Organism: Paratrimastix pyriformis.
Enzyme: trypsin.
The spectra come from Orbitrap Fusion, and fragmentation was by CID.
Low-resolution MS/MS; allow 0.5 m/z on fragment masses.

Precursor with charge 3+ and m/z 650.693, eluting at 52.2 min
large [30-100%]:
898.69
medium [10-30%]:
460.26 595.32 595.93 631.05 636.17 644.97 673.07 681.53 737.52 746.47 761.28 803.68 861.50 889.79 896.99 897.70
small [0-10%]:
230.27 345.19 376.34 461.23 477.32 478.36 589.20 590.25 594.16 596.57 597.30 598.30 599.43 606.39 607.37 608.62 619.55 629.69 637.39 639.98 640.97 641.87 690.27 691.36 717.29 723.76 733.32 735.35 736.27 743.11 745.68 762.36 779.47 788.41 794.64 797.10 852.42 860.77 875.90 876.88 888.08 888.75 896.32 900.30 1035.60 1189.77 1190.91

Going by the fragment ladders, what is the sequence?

The precursor m/z of 650.693 at charge 3+ translates to a neutral mass of 1949.057 Da.

Take water plus a proton (19.018) as the start and read the y series from the C-terminus:
y1 376.34: +357.32 = K(+229.16)
y2 477.32: +100.98 = T
y3 606.39: +129.07 = E
y4 735.35: +128.96 = E
y6 1189.77: +454.42 = possibly K(+229.16) + P (order not shown)
Step from the last y ion to MH+: 760.29 = unidentified residues

We read the b series from the N-terminus, starting from a proton (1.007):
b1 345.19: +344.18 = D with the terminal +229.16
b2 460.26: +115.07 = D
b3 589.20: +128.94 = E
b4 690.27: +101.07 = T
b5 761.28: +71.01 = A

From these steps alone: [TMT6plex]-DDETA[454.42 Da]EETK[TMT6plex].

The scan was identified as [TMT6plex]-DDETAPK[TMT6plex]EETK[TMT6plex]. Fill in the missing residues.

454.42: PK[TMT6plex], 454.311 by calculation
Total: 1949.056 Da calculated, 1949.057 Da from the precursor.

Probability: 0.99
What each peak is:
  345.19 b1
  376.34 y1
  460.26 b2
  461.23 b2 13C
  477.32 y2
  478.36 y2 13C
  589.20 b3
  590.25 b3 13C
  595.32 y6 2+
  599.43 b7-H2O 2+
  606.39 y3
  607.37 y3 13C
  608.62 b7 2+
  631.05 y7 2+
  644.97 parent-H2O 3+
  673.07 b8 2+
  681.53 y8 2+
  690.27 b4
  691.36 b4 13C
  735.35 y4
  736.27 y4 13C
  737.52 b9 2+
  745.68 y9 2+
  761.28 b5
  762.36 b5 13C
  803.68 y10 2+
  1189.77 y6